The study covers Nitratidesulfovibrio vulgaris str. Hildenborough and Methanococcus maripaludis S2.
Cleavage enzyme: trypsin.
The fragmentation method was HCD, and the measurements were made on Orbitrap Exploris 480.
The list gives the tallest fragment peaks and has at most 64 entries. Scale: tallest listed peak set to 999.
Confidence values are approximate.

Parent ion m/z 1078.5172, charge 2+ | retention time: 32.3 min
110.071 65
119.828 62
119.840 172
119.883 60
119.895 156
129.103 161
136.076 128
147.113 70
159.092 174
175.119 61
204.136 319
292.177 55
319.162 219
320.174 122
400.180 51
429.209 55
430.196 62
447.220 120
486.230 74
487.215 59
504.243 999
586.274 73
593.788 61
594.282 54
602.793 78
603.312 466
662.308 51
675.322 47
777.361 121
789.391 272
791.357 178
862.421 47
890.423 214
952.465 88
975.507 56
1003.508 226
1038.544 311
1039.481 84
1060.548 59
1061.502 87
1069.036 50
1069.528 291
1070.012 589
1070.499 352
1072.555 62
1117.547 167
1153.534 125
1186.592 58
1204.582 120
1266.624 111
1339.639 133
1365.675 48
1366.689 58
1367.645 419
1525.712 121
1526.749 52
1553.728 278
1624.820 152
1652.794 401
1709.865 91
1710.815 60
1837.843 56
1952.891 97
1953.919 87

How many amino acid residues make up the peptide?
The peptide is 18 residues long.

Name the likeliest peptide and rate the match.
#1 RYPNMEVLNSYWVGQDGK | very high

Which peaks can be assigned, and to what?
129.103 = y1-H2O+, 136.076 = imm Y, 147.113 = y1+, 159.092 = imm W, 204.136 = y2+, 292.177 = a2+, 319.162 = y3+, 320.174 = b2+, 429.209 = y4-H2O+, 430.196 = y4-NH3+, 447.220 = y4+, 486.230 = y5-H2O+, 487.215 = y5-NH3+, 504.243 = y5+, 593.788 = b10-H2O++, 594.282 = b10-NH3++, 602.793 = b10++, 603.312 = y6+, 662.308 = b5+, 675.322 = b11-H2O++, 777.361 = b12++, 789.391 = y7+, 791.357 = b6+, 862.421 = a7+, 890.423 = b7+, 952.465 = y8+, 975.507 = a8+, 1003.508 = b8+, 1039.481 = y9+, 1069.528 = p-H2O++, 1070.012 = p-NH3++, 1117.547 = b9+, 1153.534 = y10+, 1204.582 = b10+, 1266.624 = y11+, 1365.675 = y12+, 1366.689 = y12+ M+1, 1367.645 = b11+, 1553.728 = b12+, 1652.794 = b13+, 1952.891 = b16+

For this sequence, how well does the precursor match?
Against the calculated m/z of 1078.5151, the error is +1.9 ppm.

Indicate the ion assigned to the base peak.
At m/z 504.243 the ion is y5+, which denotes the last 5 residues (GQDGK), charge 1+.

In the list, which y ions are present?
y1, y2, y3, y4, y5, y6, y7, y8, y9, y10, y11 and y12.